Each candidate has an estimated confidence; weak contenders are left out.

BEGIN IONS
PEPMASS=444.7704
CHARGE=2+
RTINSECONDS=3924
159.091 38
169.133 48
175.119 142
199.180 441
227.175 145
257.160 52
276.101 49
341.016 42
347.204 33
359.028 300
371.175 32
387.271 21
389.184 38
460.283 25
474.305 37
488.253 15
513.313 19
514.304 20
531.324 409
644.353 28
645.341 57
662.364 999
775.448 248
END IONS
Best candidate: ILMGSLVR
Conf.: 0.99
PTMs: none
Precursor mass error: -0.0 ppm
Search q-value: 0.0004
Source protein: Protein LEG1 homolog (LOC106571352, A0A1S3M9N9)
Residues: 307-314
Species: Salmo salar
Order not shown by the fragments: L6-V7
Marked peaks: 175.12 (y1) | 199.18 (a2) | 227.18 (b2) | 257.16 (y2-NH3) | 276.10 (MGS internal) | 387.27 (y3) | 389.18 (LMGS internal) | 474.31 (y4) | 513.31 (y5-H2O) | 531.32 (y5) | 644.35 (y6-H2O) | 645.34 (y6-NH3) | 662.36 (y6) | 775.45 (y7)

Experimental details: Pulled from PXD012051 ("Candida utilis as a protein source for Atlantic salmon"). The sample originates from Salmo salar. Conditions of this sample: material: blood plasma. Cleavage enzyme: trypsin. Run on Q Exactive.